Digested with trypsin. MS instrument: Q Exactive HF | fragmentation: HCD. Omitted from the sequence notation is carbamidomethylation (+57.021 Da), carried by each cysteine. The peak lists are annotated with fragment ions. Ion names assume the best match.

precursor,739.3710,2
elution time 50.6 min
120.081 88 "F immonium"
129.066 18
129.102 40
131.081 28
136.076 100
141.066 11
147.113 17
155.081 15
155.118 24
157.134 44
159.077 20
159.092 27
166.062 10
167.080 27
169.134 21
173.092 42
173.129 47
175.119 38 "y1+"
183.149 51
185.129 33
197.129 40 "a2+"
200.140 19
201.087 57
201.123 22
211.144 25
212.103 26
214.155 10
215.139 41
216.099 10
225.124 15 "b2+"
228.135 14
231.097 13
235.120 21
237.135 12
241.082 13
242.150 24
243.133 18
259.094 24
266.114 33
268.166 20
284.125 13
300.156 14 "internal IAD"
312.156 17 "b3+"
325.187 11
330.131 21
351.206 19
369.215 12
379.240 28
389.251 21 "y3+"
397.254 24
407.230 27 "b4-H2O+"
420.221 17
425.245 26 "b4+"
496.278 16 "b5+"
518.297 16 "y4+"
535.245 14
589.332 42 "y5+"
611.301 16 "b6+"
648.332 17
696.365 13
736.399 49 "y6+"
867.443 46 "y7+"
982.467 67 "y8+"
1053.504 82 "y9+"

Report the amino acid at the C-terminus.
Arginine, R.

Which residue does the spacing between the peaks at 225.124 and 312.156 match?
Gap: 87.032 | Match: serine (S) | Residue mass: 87.032

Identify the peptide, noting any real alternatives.
(pyro)-QLSIADMFAETIR (confidence 99%)

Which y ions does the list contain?
y1, y3, y4, y5, y6, y7, y8 and y9.